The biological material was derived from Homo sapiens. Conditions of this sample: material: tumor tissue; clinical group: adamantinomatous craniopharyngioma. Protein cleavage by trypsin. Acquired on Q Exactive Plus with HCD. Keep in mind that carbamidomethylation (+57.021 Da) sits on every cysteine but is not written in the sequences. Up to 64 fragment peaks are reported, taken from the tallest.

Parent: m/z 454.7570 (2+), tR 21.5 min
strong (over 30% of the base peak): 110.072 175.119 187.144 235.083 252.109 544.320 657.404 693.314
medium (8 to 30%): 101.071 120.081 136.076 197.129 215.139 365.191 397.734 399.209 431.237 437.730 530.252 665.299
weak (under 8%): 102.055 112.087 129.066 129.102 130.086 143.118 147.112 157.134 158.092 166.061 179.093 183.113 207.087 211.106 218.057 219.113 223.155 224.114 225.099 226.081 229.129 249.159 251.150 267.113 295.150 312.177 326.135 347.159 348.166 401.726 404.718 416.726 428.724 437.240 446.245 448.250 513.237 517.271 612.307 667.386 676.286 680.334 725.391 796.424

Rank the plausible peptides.
NHLLNAAR
Confidence: 0.99

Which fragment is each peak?
y1 +R 175.119
y4 +NAA 431.237
y5 +L 544.320
y6 +L 657.404
y7++ +H 397.734
b2 +NH 252.109
b3 +L 365.191
y1-NH3 158.092
y2-NH3 229.129
b2-NH3 235.083
b3-NH3 348.166
a2 224.114
prec-NH3++ 446.245
internal HL-CO 223.155
internal HL 251.150
immonium H 110.072
immonium R-NH3 112.087